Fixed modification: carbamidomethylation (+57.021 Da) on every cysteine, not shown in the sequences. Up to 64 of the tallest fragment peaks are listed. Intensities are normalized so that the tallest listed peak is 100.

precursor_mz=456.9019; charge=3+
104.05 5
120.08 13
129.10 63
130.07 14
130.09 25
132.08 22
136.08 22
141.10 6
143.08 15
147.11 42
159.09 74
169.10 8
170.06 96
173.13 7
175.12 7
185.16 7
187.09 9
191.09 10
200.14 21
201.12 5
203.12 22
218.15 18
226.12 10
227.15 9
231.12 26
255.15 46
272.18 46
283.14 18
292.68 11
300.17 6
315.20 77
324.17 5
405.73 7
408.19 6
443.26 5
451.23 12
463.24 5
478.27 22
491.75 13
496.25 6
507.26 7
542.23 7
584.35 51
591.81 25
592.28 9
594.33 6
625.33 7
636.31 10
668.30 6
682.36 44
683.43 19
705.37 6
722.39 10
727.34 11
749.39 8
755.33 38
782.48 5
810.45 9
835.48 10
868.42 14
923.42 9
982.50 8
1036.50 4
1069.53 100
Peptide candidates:
1. WLSGDKGFYPAK (confidence 0.99)
Chemical formula: C66H93N15O17
Error: -2.6 ppm
Organism: Sordaria macrospora
Measured neutral mass: 1367.684 Da
Order not fixed by the main ion series: none
Interpreted peaks: y1 = 147.11, y2 = 218.15, y3 = 315.20, y4 = 478.27, y5 = 625.33, y6 = 682.36, y7 = 810.45, y7++ = 405.73, y8++ = 463.24, y9 = 982.50, y9++ = 491.75, y10 = 1069.53, y11++ = 591.81, b2 = 300.17, y1-H2O = 129.10, y1-NH3 = 130.09, y2-NH3 = 201.12, b7-NH3 = 727.34, a2 = 272.18, precursor-NH3+++ = 451.23, internal-PA-CO = 141.10, internal-PA = 169.10, internal-FYP = 408.19, internal-KGFY = 496.25, imm(F) = 120.08, imm(Y) = 136.08, imm(W) = 159.09

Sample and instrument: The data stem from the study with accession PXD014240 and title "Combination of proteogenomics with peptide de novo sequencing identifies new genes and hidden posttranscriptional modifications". The sample derives from Sordaria macrospora. Sample conditions: strain: R19027 (wild type); genotype: wild type; genome: PRJNA391581; material: mycelium; time: 7 days; medium: BMM liquid medium; method: trypsin digestion, pH 8. For digestion, trypsin was used.